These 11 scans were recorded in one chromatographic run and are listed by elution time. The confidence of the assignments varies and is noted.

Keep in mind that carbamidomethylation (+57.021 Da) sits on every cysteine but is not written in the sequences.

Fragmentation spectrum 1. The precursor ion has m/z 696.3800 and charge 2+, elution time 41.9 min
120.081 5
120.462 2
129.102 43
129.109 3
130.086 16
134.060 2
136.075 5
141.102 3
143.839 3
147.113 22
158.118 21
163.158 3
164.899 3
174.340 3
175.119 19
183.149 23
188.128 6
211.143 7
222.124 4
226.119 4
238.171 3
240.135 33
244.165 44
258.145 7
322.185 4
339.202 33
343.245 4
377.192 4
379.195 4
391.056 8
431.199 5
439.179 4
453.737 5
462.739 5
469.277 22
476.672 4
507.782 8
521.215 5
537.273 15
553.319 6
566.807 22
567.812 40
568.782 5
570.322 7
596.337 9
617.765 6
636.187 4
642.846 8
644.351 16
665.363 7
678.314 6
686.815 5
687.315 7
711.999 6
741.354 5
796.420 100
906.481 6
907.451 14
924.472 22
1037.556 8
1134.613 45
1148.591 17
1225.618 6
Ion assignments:
y1-H2O: 129.102
y1-NH3: 130.086
y1: 147.113
internal-PI-CO: 183.149
internal-PI: 211.143
internal-QP: 226.119
b2-H2O: 240.135
y2: 244.165
b2: 258.145
internal-PIQ: 339.202
b8-NH3++: 453.737
y8++: 462.739
y4: 469.277
y10++: 567.812
y5: 570.322
b5: 596.337
y7: 796.420
y8-NH3: 907.451
y8: 924.472
y9: 1037.556
y10: 1134.613
b10: 1148.591
Possible identities: {"KEPIQPETPQPK": "99%"}
Modified residues: none

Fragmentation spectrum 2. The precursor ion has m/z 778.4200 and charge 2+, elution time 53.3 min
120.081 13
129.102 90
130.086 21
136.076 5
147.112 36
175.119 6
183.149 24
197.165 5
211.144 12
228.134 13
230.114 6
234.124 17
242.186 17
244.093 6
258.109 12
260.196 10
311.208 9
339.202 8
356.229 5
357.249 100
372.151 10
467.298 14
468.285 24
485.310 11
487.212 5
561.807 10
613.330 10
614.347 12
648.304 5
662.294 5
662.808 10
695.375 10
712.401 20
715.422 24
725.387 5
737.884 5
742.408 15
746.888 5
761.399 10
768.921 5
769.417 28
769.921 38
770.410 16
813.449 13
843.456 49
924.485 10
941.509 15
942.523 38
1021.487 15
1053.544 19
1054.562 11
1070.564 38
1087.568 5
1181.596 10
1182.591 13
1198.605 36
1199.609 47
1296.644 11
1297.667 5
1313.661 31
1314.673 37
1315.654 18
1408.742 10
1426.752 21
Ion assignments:
y1-H2O: 129.102
y1-NH3: 130.086
y1: 147.112
internal-PL-CO: 183.149
internal-PL: 211.144
internal-LN: 228.134
internal-TQ: 230.114
b2: 242.186
internal-NE: 244.093
internal-EQ: 258.109
y2: 260.196
b3-NH3: 339.202
b3: 356.229
y3: 357.249
internal-NEQ: 372.151
y4-H2O: 467.298
y4-NH3: 468.285
y4: 485.310
internal-TQEQ: 487.212
b5: 613.330
y5: 614.347
b6-NH3: 695.375
b6: 712.401
y6-NH3: 725.387
y6: 742.408
precursor-H2O++: 768.921
precursor-NH3++: 769.417
precursor-NH3++ M+1: 769.921
b7: 813.449
y7: 843.456
b8-NH3: 924.485
b8: 941.509
y8: 942.523
y9-NH3: 1053.544
y10-NH3: 1182.591
b10: 1198.605
b10 M+1: 1199.609
y11-NH3: 1296.644
y11: 1313.661
y11 M+1: 1314.673
b12: 1408.742
y12: 1426.752
Possible identities: {"KLNEQVTQEQPLK with an M+1 precursor": "90%"}
Modified residues: none

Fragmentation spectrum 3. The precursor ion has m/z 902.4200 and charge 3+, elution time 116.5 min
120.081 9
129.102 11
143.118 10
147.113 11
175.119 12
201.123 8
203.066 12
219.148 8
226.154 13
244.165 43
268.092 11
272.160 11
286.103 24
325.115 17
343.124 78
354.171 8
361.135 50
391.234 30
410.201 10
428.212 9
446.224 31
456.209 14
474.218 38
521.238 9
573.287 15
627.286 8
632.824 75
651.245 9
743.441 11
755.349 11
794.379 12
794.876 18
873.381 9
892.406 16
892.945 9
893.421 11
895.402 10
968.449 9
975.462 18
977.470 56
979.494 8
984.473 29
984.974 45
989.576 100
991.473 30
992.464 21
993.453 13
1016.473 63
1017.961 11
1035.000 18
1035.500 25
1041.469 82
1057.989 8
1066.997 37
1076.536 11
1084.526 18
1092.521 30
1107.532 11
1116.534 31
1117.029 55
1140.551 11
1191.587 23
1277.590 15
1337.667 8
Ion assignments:
imm(F): 120.081
y1-H2O: 129.102
y1: 147.113
internal-VT: 201.123
b2: 203.066
y2-H2O: 226.154
y2: 244.165
internal-TGI: 272.160
b3-H2O: 286.103
b4-H2O: 343.124
b4: 361.135
y3: 391.234
a5: 446.224
b5-H2O: 456.209
b5: 474.218
y9++: 521.238
b6: 573.287
internal-PSGTFH: 627.286
internal-PAGYM(+15.99)D: 651.245
y7: 873.381
y9-CH4SO: 977.470
y19-CH4SO++: 1035.000
y19-CH4SO++ M+1: 1035.500
y9: 1041.469
y19-H2O++: 1057.989
y19++: 1066.997
y10-CH4SO: 1076.536
y20-CH4SO++: 1084.526
y20-H2O++: 1107.532
y20++: 1116.534
y20++ M+1: 1117.029
y11: 1277.590
Possible identities: {"DSTGIVTPSGTFHQHVPAGYM(+15.99)DFPK": "95%"}
Modified residues: oxidation on M21

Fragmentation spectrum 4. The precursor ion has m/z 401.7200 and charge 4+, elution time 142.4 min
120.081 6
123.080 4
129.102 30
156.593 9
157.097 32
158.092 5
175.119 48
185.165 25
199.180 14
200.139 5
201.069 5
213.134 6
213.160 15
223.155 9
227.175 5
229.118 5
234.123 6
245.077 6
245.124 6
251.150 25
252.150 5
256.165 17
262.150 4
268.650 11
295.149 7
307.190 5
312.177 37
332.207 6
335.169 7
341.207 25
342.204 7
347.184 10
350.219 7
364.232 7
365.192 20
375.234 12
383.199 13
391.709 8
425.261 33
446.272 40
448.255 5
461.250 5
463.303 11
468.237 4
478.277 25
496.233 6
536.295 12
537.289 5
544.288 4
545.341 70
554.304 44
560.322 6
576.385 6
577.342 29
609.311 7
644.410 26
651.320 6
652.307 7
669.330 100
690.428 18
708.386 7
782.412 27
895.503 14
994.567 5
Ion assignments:
y2++: 156.593
y1-NH3: 158.092
y1: 175.119
internal-LV-CO: 185.165
internal-LI-CO: 199.180
y3++: 213.134
internal-LV: 213.160
internal-LH-CO: 223.155
internal-LI: 227.175
internal-ID: 229.118
internal-DE: 245.077
internal-LH: 251.150
y4-H2O++: 268.650
y2-NH3: 295.149
y2: 312.177
y5++: 335.169
internal-LID: 342.204
internal-HLV: 350.219
internal-LHL: 364.232
internal-NLH: 365.192
y6-NH3++: 383.199
y6++: 391.709
y3: 425.261
y7++: 448.255
internal-LHLV: 463.303
a4: 468.237
internal-NLHL: 478.277
b4: 496.233
y4-H2O: 536.295
y4: 554.304
b5: 609.311
y5-H2O: 651.320
y5-NH3: 652.307
y5: 669.330
b6: 708.386
y6: 782.412
y7: 895.503
y8: 994.567
Possible identities: {"MNLHLVLIDELHR with an M+1 precursor": "60%", "MN(+0.98)LHLVLIDELHR": "30%"}
The extra dalton could be deamidation or an isotope peak.

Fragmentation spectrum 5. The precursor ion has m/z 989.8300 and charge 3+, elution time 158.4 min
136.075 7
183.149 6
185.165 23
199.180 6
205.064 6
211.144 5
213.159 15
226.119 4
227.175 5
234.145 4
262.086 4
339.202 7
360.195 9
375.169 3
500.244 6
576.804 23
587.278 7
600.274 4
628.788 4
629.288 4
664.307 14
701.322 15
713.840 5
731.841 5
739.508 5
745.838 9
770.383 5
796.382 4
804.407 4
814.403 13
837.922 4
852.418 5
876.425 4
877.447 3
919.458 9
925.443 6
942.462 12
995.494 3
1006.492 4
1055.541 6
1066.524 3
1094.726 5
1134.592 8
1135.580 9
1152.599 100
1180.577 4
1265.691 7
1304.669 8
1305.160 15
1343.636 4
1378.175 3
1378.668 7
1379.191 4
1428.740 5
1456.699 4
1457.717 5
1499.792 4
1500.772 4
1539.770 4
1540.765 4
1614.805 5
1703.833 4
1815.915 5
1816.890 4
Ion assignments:
imm(Y): 136.075
internal-IP-CO: 183.149
a2: 185.165
internal-M(+15.99)G: 205.064
internal-IP: 211.144
b2: 213.159
internal-PQ: 226.119
y2: 234.145
internal-M(+15.99)GG: 262.086
internal-PLQ: 339.202
b3: 360.195
y4: 500.244
y10++: 576.804
y5: 587.278
y6: 701.322
b14++: 770.383
y7-H2O: 796.382
y7: 814.403
y8-NH3: 925.443
y8: 942.462
y9: 1055.541
y10-H2O: 1134.592
y10-NH3: 1135.580
y10: 1152.599
y11: 1265.691
y23++: 1304.669
y23++ M+1: 1305.160
y24++: 1378.175
y24++ M+1: 1378.668
y12: 1428.740
y13: 1499.792
b14: 1539.770
b14 M+1: 1540.765
y14: 1614.805
b16: 1815.915
Possible identities: {"LVM(+15.99)GGPQQLYHLDAYIPLQINSHESK": "90%"}
Modified residues: oxidation on M3

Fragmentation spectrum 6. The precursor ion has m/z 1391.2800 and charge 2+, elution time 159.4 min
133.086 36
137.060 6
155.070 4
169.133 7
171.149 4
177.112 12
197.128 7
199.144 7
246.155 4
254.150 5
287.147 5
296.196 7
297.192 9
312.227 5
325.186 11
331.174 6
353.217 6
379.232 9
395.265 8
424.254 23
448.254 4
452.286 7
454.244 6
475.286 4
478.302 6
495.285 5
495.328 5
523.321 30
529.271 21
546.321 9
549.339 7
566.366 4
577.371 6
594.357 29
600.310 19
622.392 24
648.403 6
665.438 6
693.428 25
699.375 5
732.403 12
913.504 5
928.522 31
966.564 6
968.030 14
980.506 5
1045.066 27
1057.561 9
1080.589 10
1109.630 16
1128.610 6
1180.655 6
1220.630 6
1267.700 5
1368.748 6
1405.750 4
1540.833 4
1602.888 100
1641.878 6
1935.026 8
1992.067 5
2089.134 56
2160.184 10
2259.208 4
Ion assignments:
internal-PV-CO: 169.133
internal-VV-CO: 171.149
internal-PV: 197.128
internal-VV: 199.144
y2: 246.155
internal-GPV: 254.150
internal-PVV: 296.196
a4: 297.192
b4: 325.186
internal-GPVV: 353.217
internal-PVVV: 395.265
b5: 424.254
internal-PGPPV: 448.254
a6: 495.328
b6: 523.321
y5: 529.271
y6: 600.310
b7: 622.392
a8: 665.438
b8: 693.428
y7: 699.375
y9: 913.504
y20++: 968.030
y22++: 1045.066
y23++: 1080.589
y11: 1109.630
y12: 1180.655
y13: 1267.700
y14: 1368.748
y16: 1540.833
y17: 1641.878
y20: 1935.026
y21: 1992.067
y22: 2089.134
y23: 2160.184
y24: 2259.208
Possible identities: {"AGPVVVVAPGPPVTTATSAPVTLVAPGEAR": "99%"}
Modified residues: none

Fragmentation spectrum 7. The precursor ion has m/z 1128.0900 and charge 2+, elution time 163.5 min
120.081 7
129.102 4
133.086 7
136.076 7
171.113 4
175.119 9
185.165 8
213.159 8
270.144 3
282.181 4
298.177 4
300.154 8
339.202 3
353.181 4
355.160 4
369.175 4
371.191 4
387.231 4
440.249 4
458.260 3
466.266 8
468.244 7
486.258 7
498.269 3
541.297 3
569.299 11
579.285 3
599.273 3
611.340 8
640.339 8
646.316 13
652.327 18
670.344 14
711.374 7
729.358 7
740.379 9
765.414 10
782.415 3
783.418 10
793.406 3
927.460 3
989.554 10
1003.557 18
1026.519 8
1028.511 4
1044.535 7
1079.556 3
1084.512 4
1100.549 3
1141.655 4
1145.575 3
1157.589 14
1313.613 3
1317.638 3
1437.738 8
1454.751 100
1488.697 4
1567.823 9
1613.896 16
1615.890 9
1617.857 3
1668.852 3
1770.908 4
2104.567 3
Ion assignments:
imm(F): 120.081
y1-H2O: 129.102
imm(Y): 136.076
b2: 171.113
internal-PTV: 298.177
b3: 300.154
b4-H2O: 369.175
a5: 458.260
b5-H2O: 468.244
b5: 486.258
b6-H2O: 569.299
y10++: 579.285
y5: 611.340
b7-H2O: 670.344
y6: 740.379
b8-H2O: 783.418
y9: 1100.549
y10: 1157.589
y13-NH3: 1437.738
y13: 1454.751
y14: 1567.823
y15: 1668.852
Possible identities: {"LGQ(+0.98)SVTTIPTVGFNVETVTYK": "99%"}
Modified residues: deamidation on Q3

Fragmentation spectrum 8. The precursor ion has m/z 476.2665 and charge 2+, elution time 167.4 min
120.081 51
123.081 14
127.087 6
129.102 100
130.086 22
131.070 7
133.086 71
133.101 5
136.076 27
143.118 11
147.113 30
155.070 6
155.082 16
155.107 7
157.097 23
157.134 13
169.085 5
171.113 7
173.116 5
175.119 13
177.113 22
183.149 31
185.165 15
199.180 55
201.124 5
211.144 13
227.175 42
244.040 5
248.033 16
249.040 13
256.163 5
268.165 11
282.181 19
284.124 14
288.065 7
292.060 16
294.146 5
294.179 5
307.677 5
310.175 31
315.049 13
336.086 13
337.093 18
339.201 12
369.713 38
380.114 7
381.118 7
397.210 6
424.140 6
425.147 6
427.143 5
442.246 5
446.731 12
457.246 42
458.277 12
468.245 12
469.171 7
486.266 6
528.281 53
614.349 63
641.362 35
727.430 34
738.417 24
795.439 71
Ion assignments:
imm(F): 120.081
internal-GP-CO: 127.087
a1: 129.102
y1-NH3: 130.086
imm(Y): 136.076
y1: 147.113
internal-GP: 155.082
b1: 157.097
internal-PL-CO: 183.149
internal-PL: 211.144
internal-GPL: 268.165
internal-PLA: 282.181
y2: 310.175
internal-GPLA: 339.201
y6++: 369.713
y3: 457.246
y4: 528.281
y5: 641.362
y6: 738.417
y7: 795.439
Possible identities: {"(+43.01)-LGPLAFYK": "99%"}
Modified residues: carbamylation on the N-terminus

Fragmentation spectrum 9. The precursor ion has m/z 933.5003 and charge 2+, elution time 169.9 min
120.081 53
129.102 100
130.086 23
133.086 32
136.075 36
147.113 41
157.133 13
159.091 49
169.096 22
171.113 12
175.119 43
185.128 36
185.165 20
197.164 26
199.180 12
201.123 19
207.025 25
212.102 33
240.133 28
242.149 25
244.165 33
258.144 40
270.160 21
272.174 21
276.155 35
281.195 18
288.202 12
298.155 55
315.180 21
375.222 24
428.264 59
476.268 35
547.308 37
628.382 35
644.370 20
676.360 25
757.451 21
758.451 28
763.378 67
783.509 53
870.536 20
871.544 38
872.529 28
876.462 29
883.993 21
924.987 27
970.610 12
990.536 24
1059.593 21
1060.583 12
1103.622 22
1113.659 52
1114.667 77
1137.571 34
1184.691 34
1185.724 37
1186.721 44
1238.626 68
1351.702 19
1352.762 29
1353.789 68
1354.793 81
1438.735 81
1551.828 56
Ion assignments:
imm(F): 120.081
y1-H2O: 129.102
y1-NH3: 130.086
y1: 147.113
imm(W): 159.091
internal-IS: 201.123
y2-H2O: 258.144
y2: 276.155
b2-NH3: 298.155
b2: 315.180
y3: 375.222
b3: 428.264
y4: 476.268
y5: 547.308
b5: 628.382
y6: 676.360
y7: 763.378
y8: 876.462
precursor-NH3++: 924.987
b8: 990.536
b9: 1103.622
y10: 1137.571
y11: 1238.626
y12: 1351.702
y13: 1438.735
y14: 1551.828
Possible identities: {"KWISLTNFISEATVEK": "99%"}
Modified residues: none

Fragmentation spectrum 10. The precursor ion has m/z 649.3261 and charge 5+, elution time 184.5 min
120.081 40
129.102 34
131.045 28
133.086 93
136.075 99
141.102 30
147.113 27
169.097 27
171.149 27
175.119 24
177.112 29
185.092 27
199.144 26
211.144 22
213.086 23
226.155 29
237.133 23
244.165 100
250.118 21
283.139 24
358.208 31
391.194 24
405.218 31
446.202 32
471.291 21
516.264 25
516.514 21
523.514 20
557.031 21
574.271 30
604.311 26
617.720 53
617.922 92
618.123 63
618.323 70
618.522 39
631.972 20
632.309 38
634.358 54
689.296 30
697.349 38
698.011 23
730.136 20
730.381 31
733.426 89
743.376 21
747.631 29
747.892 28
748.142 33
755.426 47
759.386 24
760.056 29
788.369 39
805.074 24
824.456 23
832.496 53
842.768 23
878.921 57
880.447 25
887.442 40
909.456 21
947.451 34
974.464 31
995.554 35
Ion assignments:
y1-H2O: 129.102
a1: 131.045
imm(Y): 136.075
y1: 147.113
y2-H2O: 226.155
y2: 244.165
internal-PAN: 283.139
y3: 358.208
internal-NYI: 391.194
internal-PANY: 446.202
y4: 471.291
y28^5: 617.720
y28^5 M+1: 617.922
y28^5 M+2: 618.123
y28^5 M+3: 618.323
y17+++: 631.972
y17+++ M+1: 632.309
y5: 634.358
y6: 733.426
y21+++: 759.386
y22+++: 805.074
y7: 832.496
y23+++: 842.768
y16++: 878.921
y17++: 947.451
y8: 995.554
Possible identities: {"(+43.01)-DPANYILHAVLVHSGDNHGGHYVVYLNPK": "90%"}
Modified residues: carbamylation on the N-terminus

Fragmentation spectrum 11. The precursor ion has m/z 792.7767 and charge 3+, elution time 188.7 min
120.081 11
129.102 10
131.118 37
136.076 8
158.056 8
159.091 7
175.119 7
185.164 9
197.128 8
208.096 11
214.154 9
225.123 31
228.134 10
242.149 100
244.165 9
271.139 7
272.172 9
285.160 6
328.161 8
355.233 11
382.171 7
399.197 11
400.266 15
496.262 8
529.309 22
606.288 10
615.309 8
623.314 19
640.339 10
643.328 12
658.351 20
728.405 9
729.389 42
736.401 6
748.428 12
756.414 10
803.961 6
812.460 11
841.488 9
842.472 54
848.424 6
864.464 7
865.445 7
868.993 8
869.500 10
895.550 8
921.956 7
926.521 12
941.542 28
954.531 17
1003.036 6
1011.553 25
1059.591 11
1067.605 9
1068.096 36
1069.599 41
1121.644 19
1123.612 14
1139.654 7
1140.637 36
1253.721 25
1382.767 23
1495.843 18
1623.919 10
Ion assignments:
y1-H2O: 129.102
a2: 214.154
b2-NH3: 225.123
internal-LN: 228.134
b2: 242.149
y2: 244.165
b3: 355.233
internal-LNGN: 399.197
y3: 400.266
y4: 529.309
b6-NH3: 623.314
b6: 640.339
y5: 658.351
y6: 729.389
b7-NH3: 736.401
y13++: 748.428
y14++: 812.460
y7: 842.472
b8-NH3: 864.464
y15++: 868.993
y15++ M+1: 869.500
y8: 941.542
y17++: 954.531
y18-NH3++: 1003.036
y18++: 1011.553
y19++: 1068.096
y9: 1069.599
b10: 1123.612
y10: 1140.637
y11: 1253.721
y12: 1382.767
y13: 1495.843
y14: 1623.919
Possible identities: {"LQLNGNLQLELAQVLAQ(+0.98)ERPK": "99%"}
Modified residues: deamidation on Q17

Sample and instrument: The origin of the sample is Homo sapiens. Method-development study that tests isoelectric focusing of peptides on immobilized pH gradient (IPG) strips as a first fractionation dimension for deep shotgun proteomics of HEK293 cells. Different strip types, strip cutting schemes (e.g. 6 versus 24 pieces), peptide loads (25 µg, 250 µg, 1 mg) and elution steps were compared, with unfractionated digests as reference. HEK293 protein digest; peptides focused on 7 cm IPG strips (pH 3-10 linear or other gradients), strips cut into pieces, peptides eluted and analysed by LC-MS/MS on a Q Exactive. Conditions of this sample: run type: fraction series; strain: HEK293; material: cells; dose: 250 µg peptide; fraction: 05. The sample was digested using trypsin. Fragmentation type: HCD.